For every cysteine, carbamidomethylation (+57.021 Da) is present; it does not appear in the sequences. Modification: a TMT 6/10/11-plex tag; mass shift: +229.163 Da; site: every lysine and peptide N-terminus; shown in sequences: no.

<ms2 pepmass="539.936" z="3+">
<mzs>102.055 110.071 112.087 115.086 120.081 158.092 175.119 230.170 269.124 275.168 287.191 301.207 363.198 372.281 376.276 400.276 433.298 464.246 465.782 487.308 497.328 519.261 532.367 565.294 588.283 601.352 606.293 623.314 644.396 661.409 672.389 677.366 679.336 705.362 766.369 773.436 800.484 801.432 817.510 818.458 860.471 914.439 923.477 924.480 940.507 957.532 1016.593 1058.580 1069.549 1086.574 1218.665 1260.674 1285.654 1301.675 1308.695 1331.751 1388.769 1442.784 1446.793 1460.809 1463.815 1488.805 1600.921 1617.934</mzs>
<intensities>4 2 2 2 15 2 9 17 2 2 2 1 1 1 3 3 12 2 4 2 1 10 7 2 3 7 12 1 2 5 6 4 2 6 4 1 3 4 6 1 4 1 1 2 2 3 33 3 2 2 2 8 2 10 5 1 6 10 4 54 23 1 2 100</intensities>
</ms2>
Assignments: 230.170 = cleaved tag, 120.081 = imm(F), 606.293 = b4, 519.261 = b3, 175.119 = y1, 705.362 = b5, 677.366 = a5, 766.369 = y7, 588.283 = b4-H2O, 158.092 = y1-NH3, 679.336 = y6, 464.246 = y4, 565.294 = y5, 112.087 = imm(R-NH3), 363.198 = y3
Rank 1: SSDSVFSNTTSTR
Match confidence: secure, 99%
Competing matches: none close
Modifications: only the fixed ones | Molecular formula: C63[13C]4H109N18[15N]O27 | Calculated mass: 1616.7845 Da | Precursor neutral mass: 1616.786 Da | Stretches of unproven order: S1-D3, S11-T12

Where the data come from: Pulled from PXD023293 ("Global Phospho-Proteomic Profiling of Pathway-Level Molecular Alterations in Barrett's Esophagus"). Biological source: Homo sapiens. The sample: material: esophageal biopsy; multiplexed: Barrett's esophagus, paired adjacent normal and non-Barrett's control biopsies. Protease used: trypsin. Mass spectrometer: Q Exactive HF-X. Fragments with a clear isotope pattern were recalculated as singly charged ions.